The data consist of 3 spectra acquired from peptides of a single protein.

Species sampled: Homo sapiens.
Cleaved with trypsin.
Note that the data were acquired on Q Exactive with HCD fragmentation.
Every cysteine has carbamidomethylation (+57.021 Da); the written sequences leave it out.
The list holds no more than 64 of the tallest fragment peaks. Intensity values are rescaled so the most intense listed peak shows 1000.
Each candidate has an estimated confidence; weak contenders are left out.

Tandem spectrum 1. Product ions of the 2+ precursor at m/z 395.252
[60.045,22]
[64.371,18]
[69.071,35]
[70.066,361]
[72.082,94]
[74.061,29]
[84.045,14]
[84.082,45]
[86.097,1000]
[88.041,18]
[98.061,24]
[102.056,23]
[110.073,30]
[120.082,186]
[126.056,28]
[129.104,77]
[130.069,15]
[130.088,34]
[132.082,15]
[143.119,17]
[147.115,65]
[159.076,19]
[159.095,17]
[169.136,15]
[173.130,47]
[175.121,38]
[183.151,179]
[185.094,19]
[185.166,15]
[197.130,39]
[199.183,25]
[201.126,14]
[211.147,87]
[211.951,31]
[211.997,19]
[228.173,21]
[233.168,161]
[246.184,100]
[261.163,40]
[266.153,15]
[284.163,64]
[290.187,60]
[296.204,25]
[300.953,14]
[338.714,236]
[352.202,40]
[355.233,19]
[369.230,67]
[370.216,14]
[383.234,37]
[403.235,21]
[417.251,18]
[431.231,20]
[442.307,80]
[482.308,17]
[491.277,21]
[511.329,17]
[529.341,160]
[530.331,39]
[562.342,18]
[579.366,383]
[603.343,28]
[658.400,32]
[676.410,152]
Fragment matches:
y1 +K: 147.115
y2 +V: 246.184
y4 +PV: 442.307
y5 +S: 529.341
y6 +F: 676.410
b2 +IF: 261.163
y1-H2O: 129.104
y1-NH3: 130.088
y2-H2O: 228.173
y5-H2O: 511.329
y6-H2O: 658.400
a2: 233.168
internal PV-CO: 169.136
internal SP: 185.094
internal PV: 197.130
internal SPV-H2O: 266.153
internal SPV: 284.163
internal SPVV: 383.234
internal FSPV: 431.231
immonium S: 60.045
immonium P: 70.066
immonium V: 72.082
immonium K-NH3: 84.082
immonium L/I: 86.097
immonium F: 120.082
Putative IDs:
#1 IFSPVVK (prob. 99%)

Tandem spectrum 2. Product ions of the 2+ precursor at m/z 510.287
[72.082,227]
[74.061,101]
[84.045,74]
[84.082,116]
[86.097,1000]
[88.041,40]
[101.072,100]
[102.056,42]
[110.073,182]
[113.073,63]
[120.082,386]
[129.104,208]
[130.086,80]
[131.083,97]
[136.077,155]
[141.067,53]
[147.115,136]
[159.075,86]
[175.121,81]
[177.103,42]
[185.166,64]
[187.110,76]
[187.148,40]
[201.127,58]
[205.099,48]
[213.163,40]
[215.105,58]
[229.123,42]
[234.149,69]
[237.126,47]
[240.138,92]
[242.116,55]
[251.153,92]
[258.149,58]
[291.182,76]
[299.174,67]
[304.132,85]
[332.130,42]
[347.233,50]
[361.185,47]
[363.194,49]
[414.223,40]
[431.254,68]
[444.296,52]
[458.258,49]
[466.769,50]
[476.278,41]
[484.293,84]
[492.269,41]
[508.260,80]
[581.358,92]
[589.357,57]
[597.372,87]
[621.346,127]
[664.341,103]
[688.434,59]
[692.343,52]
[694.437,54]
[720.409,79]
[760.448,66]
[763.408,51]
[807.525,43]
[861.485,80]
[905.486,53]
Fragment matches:
y1 +K: 147.115
y2 +S: 234.149
y3 +L: 347.233
y4 +H: 484.293
y5 +L: 597.372
y6 +Y: 760.448
y7 +T: 861.485
y7^2: 431.254
b2 +GT: 159.075
y1-H2O: 129.104
y1-NH3: 130.086
b2-H2O: 141.067
b3-H2O: 242.116
a2: 131.083
immonium T: 74.061
immonium K-NH3: 84.082
immonium L/I: 86.097
immonium H: 110.073
immonium Y: 136.077
Putative IDs:
#1 GTTYLHLSK (prob. 99%)

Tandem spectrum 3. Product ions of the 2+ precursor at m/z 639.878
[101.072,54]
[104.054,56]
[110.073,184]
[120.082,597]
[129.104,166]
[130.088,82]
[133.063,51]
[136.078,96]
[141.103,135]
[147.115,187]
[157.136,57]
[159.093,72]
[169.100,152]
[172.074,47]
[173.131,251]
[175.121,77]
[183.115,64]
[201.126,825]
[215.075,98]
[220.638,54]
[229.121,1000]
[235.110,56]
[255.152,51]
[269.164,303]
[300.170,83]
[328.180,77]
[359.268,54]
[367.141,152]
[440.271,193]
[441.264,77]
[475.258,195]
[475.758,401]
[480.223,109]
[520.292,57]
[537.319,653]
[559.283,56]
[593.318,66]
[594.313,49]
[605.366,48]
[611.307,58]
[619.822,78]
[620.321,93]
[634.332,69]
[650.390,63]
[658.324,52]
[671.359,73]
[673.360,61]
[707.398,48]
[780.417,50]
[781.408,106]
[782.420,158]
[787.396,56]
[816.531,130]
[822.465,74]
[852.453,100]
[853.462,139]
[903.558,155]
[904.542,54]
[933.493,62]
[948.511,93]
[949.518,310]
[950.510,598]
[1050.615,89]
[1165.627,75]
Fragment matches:
y1 +K: 147.115
y3 +IV: 359.268
y8: 816.531
y9 +S: 903.558
y10 +F: 1050.615
y11 +D: 1165.627
b2 +LD: 229.121
y1-H2O: 129.104
y1-NH3: 130.088
a2: 201.126
immonium F: 120.082
Putative IDs:
#1 LDFSSSLGIIVK (prob. 99%)

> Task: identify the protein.
Myoferlin (MYOF, Q9NZM1).